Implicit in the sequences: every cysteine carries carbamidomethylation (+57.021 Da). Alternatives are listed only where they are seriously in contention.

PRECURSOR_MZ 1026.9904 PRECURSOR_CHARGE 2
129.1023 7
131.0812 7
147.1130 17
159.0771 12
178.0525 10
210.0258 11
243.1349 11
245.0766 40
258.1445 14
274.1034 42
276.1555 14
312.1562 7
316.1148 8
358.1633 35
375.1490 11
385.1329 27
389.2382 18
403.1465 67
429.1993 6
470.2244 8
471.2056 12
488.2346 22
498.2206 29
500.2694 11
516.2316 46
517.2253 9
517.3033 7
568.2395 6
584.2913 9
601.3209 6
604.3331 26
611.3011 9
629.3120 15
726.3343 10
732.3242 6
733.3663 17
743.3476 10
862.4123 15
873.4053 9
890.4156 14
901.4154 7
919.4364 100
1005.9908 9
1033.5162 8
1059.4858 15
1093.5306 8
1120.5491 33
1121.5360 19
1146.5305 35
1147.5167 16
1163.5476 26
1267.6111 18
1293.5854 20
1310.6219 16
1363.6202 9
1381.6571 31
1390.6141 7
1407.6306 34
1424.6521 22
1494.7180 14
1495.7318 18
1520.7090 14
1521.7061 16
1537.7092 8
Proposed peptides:
* SADELLNFSR[Deamidated]GEESQLEK | fairly high
Formula: C86H137N23O35
Calculated monoisotopic mass: 2051.9647 Da
Error: +0.7 ppm
Intensity explained: 76%
Cleavages seen: 15 of 17
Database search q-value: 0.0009
Observed mass: 2051.966 Da
Labelled peaks: y1-H2O 129.1023, a2 131.0812, y1 147.1130, b2 159.0771, int EL 243.1349, int DE 245.0766, y2-H2O 258.1445, b3 274.1034, y2 276.1555, int ADE 316.1148, int DEL 358.1633, a4 375.1490, b4-H2O 385.1329, y3 389.2382, b4 403.1465, int ADEL 429.1993, a5 488.2346, b5-H2O 498.2206, y4-NH3 500.2694, b5 516.2316, y4 517.3033, a6 601.3209, y5 604.3331, b6-H2O 611.3011, b6 629.3120, b7-NH3 726.3343, y6 733.3663, b7 743.3476, y7 862.4123, b8-NH3 873.4053, b8 890.4156, y8-H2O 901.4154, y8 919.4364, y9-NH3 1059.4858, y10-NH3 1146.5305, y10 1163.5476, y11-NH3 1293.5854, y11 1310.6219, y12-NH3 1407.6306, y12 1424.6521, y13-NH3 1520.7090, y13-NH3 13C 1521.7061

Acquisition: For digestion, trypsin was used. MS instrument: Q Exactive | fragmentation: HCD.